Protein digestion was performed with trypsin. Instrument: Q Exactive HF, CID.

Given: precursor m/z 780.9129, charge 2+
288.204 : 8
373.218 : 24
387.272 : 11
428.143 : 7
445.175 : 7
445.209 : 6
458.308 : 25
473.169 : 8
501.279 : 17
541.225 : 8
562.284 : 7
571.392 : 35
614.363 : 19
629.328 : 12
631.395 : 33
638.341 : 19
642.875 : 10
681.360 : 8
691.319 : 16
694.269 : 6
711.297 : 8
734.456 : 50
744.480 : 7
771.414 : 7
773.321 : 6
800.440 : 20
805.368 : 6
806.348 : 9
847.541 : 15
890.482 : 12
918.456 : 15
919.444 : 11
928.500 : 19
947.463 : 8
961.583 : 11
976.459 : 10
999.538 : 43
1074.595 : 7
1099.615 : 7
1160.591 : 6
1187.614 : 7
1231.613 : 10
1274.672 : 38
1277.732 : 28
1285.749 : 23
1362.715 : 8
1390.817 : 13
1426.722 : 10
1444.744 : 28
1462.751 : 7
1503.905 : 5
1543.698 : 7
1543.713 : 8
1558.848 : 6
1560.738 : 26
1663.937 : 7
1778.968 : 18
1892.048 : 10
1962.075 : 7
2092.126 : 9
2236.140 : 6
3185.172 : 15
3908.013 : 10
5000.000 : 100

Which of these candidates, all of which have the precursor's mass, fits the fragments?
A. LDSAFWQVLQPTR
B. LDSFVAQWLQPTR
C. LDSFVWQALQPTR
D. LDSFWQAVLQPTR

Choice B (LDSFVAQWLQPTR). b and y ions matched: 4 for A, 8 for B, 6 for C and 4 for D.

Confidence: 99%
Peak assignments: 999.538 y8, 373.218 y3, 800.440 y6, 614.363 y5, 928.500 y7, 501.279 y4, 947.463 b8, 562.284 b5, 445.209 b4-H2O